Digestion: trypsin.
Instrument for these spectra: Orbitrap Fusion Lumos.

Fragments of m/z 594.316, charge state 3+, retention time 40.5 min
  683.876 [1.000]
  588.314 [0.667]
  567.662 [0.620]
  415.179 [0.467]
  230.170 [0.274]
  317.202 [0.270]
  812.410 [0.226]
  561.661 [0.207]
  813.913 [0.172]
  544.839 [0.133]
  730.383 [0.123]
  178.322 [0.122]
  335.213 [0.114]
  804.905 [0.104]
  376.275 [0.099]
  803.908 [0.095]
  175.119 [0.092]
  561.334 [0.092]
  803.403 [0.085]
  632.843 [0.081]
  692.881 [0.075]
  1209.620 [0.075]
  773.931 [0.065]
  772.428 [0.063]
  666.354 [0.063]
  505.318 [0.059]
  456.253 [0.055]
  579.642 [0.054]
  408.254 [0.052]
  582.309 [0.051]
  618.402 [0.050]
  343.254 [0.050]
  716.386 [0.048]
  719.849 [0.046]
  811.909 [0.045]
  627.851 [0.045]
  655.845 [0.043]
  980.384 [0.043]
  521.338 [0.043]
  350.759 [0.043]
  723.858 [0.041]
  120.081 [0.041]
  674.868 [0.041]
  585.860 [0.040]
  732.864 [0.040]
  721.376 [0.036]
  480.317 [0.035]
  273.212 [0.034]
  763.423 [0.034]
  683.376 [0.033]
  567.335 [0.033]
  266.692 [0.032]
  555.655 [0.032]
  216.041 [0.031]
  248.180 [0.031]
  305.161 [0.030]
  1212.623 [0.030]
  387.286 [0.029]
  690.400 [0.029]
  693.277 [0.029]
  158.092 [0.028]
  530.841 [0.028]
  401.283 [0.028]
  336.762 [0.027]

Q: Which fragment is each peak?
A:
mz,ion
175.119,y1
693.277,y4
980.384,y7
719.849,y9 2+
343.254,b1
350.759,b2 2+
401.283,b3 2+
480.317,b5 2+
544.839,b6 2+
666.354,b7 2+
730.383,b8 2+
158.092,y1-NH3
305.161,y2-NH3
721.376,b8-H2O 2+
561.661,prec-H3PO4 3+
588.314,prec-H2O 3+
120.081,F immonium
216.041,Y(ph) immonium
230.170,intact tag

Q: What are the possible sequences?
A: [+229.1629]-LK[+229.1629]TGTEY[+79.9663]QFR
Estimated confidence: high, 99%
Alternative assignments: none close